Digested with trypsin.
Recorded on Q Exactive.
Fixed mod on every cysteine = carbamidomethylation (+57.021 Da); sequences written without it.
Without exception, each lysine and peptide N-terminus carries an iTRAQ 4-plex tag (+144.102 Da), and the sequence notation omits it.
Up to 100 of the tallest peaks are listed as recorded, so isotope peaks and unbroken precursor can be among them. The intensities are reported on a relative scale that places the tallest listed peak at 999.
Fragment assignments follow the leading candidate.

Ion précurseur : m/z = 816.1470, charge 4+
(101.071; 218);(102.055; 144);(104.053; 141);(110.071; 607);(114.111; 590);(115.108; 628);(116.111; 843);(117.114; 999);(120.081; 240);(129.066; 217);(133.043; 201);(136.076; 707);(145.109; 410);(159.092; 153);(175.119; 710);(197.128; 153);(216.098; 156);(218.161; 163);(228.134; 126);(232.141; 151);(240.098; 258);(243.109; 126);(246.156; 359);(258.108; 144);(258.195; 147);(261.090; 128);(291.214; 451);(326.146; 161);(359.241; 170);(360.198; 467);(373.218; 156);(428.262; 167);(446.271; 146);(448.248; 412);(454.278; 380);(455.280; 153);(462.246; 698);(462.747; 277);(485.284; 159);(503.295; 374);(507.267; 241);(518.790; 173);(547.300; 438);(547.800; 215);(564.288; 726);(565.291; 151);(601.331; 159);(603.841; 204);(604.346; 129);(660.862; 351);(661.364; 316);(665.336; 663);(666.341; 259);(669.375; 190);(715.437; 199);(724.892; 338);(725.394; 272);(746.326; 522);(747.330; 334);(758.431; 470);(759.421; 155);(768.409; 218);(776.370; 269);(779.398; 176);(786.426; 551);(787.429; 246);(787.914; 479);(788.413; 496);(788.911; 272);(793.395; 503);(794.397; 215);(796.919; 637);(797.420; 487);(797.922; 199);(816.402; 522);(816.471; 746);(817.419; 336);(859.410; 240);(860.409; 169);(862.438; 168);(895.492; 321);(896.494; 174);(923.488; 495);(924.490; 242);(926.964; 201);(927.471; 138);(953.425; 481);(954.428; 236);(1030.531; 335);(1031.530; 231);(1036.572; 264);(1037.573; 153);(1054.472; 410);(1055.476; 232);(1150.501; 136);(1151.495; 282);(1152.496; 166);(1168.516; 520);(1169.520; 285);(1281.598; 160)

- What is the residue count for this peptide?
  A total of 28 residues.

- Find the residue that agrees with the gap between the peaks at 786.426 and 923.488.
  For a gap of 137.062, the match is histidine (H), with residue mass 137.059.

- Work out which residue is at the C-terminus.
  Arginine (R).

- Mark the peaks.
  m/z 175.119: y1
m/z 360.198: y3
m/z 507.267: y4
m/z 564.288: y5
m/z 665.336: y6
m/z 793.395: y7
m/z 953.425: y8
m/z 1054.472: y9
m/z 1168.516: y10
m/z 1281.598: y11
m/z 246.156: b1
m/z 359.241: b2
m/z 446.271: b3
m/z 503.295: b4
m/z 786.426: b6
m/z 923.488: b7
m/z 462.246: b7(2+)
m/z 1036.572: b8
m/z 518.790: b8(2+)
m/z 547.300: b9(2+)
m/z 603.841: b10(2+)
m/z 660.862: b11(2+)
m/z 724.892: b12(2+)
m/z 768.409: b13(2+)
m/z 796.919: b14(2+)
m/z 862.438: b15(2+)
m/z 926.964: b16(2+)
m/z 776.370: y7-NH3
m/z 1150.501: y10-H2O
m/z 1151.495: y10-NH3
m/z 428.262: b3-H2O
m/z 485.284: b4-H2O
m/z 787.914: b14-H2O(2+)
m/z 218.161: a1
m/z 758.431: a6
m/z 895.492: a7
m/z 216.098: QS internal
m/z 228.134: LN internal
m/z 240.098: EQ-H2O internal
m/z 243.109: NQ internal
m/z 258.108: EQ internal
m/z 261.090: ME internal
m/z 101.071: imm Q
m/z 102.055: imm E
m/z 104.053: imm M
m/z 110.071: imm H
m/z 120.081: imm F
m/z 133.043: imm C(cam)
m/z 159.092: imm W
m/z 145.109: cleaved tag
m/z 114.111: reporter
m/z 115.108: reporter
m/z 116.111: reporter
m/z 117.114: reporter
m/z 462.747: b7(2+)+i
m/z 547.800: b9(2+)+i
m/z 565.291: y5+i
m/z 604.346: b10(2+)+i
m/z 661.364: b11(2+)+i
m/z 666.341: y6+i
m/z 725.394: b12(2+)+i
m/z 787.429: b6+i
m/z 788.413: b14-H2O(2+)+i
m/z 788.911: b14-H2O(2+)+2i
m/z 794.397: y7+i
m/z 797.420: b14(2+)+i
m/z 797.922: b14(2+)+2i
m/z 896.494: a7+i
m/z 924.490: b7+i
m/z 927.471: b16(2+)+i
m/z 954.428: y8+i
m/z 1037.573: b8+i
m/z 1055.476: y9+i
m/z 1152.496: y10-NH3+i
m/z 1169.520: y10+i

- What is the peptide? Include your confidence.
  TLSGPWHIGLNQSGMEQLNTCQTGFGQR - high